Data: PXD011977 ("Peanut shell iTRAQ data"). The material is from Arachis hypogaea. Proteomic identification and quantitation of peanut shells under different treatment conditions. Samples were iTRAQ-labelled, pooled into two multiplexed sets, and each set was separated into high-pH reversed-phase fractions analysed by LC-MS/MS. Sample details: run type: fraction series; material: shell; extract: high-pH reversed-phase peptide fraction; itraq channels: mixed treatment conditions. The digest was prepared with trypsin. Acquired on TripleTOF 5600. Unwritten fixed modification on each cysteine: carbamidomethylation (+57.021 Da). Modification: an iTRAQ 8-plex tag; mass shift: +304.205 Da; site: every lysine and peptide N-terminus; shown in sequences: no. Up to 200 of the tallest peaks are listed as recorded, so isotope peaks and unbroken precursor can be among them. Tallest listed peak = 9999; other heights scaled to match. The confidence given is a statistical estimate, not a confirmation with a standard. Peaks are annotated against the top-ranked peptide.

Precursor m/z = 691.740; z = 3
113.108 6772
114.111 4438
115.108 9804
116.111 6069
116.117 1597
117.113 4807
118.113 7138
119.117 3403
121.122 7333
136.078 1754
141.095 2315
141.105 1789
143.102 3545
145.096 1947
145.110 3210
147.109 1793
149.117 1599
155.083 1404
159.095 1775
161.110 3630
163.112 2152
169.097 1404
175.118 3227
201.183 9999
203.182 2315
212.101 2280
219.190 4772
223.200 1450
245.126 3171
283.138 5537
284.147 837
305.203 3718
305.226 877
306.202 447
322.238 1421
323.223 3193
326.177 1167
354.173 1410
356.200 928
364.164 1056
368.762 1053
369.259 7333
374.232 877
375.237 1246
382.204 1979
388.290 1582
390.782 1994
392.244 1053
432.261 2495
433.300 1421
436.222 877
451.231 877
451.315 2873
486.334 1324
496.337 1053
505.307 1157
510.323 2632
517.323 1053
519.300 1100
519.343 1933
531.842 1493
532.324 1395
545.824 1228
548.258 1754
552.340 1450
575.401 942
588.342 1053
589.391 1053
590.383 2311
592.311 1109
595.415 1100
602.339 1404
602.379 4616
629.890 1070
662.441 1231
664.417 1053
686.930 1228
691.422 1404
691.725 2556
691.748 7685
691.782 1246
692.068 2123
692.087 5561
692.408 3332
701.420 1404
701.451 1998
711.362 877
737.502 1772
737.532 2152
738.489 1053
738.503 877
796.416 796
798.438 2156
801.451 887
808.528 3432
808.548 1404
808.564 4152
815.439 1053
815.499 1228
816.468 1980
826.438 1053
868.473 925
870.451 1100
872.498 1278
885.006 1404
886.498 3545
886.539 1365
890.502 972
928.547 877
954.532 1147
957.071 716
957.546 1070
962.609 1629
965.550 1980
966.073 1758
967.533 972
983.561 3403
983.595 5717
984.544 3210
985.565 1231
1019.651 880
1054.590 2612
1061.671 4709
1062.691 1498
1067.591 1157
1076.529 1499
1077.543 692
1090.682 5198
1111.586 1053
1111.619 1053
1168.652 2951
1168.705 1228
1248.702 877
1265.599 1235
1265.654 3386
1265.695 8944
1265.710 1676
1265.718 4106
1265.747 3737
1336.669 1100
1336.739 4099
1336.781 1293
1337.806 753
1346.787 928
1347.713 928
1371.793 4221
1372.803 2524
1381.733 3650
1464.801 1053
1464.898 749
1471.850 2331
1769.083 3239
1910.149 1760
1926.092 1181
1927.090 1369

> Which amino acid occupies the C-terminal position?
Arginine (R).

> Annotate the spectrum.
175.12 y1 +R | 375.24 y3 +IS | 432.26 y4 +G | 701.42 y7 +VAV | 886.50 y9 +AN | 983.56 y10 +P | 1054.59 y11 +A | 1111.62 y12 +G | 1168.65 y13 +G | 1265.70 y14 +P | 1336.74 y15 +A | 737.50 b1 +K | 369.26 b1^2+ | 808.55 b2 +A | 962.61 b4 +PG | 1019.65 b5 +G | 510.32 b5^2+ | 1090.68 b6 +A | 629.89 b8^2+ +PA | 245.13 y2-NH3 | 798.44 y8-NH3 | 965.55 y10-H2O | 519.30 y11-NH3^2+ | 1062.69 a6 | 691.75 p^3+ | 212.10 int PGG | 283.14 int PAN | 451.23 int PGGAPA | 113.11 reporter | 114.11 reporter | 115.11 reporter | 116.11 reporter | 116.12 reporter | 117.11 reporter | 118.11 reporter | 119.12 reporter | 121.12 reporter | 692.09 p^3+ M+1 | 738.50 b1 M+1

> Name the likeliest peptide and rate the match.
KAPGGAPANVAVGISR
Posterior probability: 0.99